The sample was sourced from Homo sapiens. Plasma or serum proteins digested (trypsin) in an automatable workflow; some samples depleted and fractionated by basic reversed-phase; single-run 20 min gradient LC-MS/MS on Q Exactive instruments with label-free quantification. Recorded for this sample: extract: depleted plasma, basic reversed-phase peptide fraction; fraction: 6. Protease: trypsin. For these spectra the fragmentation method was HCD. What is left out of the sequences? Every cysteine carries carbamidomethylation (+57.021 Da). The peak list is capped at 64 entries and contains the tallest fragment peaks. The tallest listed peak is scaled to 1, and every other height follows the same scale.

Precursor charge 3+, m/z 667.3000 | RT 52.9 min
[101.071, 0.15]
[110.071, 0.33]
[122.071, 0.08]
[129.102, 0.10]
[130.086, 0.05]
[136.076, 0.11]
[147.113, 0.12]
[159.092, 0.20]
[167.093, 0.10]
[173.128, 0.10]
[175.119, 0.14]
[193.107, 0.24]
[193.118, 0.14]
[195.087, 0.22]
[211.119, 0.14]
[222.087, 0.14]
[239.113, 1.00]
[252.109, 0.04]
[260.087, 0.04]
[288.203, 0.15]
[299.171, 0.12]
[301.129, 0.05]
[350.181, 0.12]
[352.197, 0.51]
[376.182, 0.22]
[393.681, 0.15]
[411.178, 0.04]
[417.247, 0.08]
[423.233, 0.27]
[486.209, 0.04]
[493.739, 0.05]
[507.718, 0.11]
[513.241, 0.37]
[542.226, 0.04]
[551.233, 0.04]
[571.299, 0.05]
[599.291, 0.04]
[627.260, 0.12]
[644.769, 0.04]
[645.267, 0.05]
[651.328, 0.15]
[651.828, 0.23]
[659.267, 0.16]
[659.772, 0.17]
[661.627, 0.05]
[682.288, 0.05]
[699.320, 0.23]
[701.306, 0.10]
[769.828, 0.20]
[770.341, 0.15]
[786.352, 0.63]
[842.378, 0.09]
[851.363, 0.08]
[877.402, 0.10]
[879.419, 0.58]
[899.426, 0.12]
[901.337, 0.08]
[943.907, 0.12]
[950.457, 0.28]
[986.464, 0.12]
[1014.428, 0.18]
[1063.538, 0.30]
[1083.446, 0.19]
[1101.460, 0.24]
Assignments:
| m/z | ion |
|---|---|
| 147.113 | y1 |
| 376.182 | y3 |
| 513.241 | y4 |
| 699.320 | y5 |
| 786.352 | y6 |
| 393.681 | y6(2+) |
| 899.426 | y7 |
| 986.464 | y8 |
| 493.739 | y8(2+) |
| 701.306 | y13(2+) |
| 769.828 | y14(2+) |
| 851.363 | y15(2+) |
| 943.907 | y17(2+) |
| 299.171 | b3 |
| 599.291 | b5 |
| 842.378 | b8 |
| 1014.428 | b10 |
| 507.718 | b10(2+) |
| 1101.460 | b11 |
| 551.233 | b11(2+) |
| 129.102 | y1-H2O |
| 130.086 | y1-NH3 |
| 682.288 | y5-NH3 |
| 1083.446 | b11-H2O |
| 542.226 | b11-H2O(2+) |
| 571.299 | a5 |
| 661.627 | precursor-NH3(3+) |
| 167.093 | HG-CO internal |
| 195.087 | HG internal |
| 252.109 | HN internal |
| 260.087 | GDS internal |
| 301.129 | YH internal |
| 411.178 | SWH internal |
| 486.209 | GQYH internal |
| 101.071 | imm. Q |
| 110.071 | imm. H |
| 136.076 | imm. Y |
| 159.092 | imm. W |
Suggested sequence: LGQYHGDAGDSLSWHNDK (0.99)
Mods: none
Explained intensity: 48%
From protein: Angiopoietin-related protein 6 (ANGPTL6, Q8NI99)
Protein's organism: Homo sapiens
Residues whose order the peaks leave open: G2-Q3, G6-A8, G9-D10, N16-D17